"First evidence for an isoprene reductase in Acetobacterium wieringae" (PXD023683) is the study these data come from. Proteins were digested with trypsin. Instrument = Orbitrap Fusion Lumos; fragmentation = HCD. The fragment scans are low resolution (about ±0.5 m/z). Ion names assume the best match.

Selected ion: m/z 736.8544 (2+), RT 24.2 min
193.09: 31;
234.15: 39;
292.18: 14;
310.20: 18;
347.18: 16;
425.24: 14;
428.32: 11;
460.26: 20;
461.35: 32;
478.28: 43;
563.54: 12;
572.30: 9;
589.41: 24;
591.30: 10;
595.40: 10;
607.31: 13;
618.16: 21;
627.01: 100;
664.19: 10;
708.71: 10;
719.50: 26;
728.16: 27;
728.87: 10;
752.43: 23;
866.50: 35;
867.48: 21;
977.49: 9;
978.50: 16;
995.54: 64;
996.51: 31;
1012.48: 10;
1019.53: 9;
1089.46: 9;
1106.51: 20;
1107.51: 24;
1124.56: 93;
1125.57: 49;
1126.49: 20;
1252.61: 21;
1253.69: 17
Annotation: y2 +SK = 234.15 | y3 +L = 347.18 | y4 +N = 461.35 | y5 +Q = 589.41 | y6 +Y = 752.43 | y7 +N = 866.50 | y8 +E = 995.54 | y9 +E = 1124.56 | y10 +K = 1252.61 | y10^2 = 627.01 | y11^2 +Y = 708.71 | b4 = 478.28 | b5 +E = 607.31 | b8 +NYQ = 1012.48 | y5-NH3 = 572.30 | y8-H2O = 977.49 | y8-NH3 = 978.50 | y9-H2O = 1106.51 | y9-NH3 = 1107.51 | b4-H2O = 460.26 | a2 = 193.09 | p-H2O^2 = 728.16 | y7 iso1 = 867.48 | y8 iso1 = 996.51 | y9 iso1 = 1125.57 | y10 iso1 = 1253.69
Proposed sequence: GYKEENYQNLSK, probability 99%
Formula: C64H97N17O23
Theoretical neutral mass: 1471.6943 Da
Mass error: -0.1 ppm
Bonds covered: 10 of 11
Neutral mass: 1471.694 Da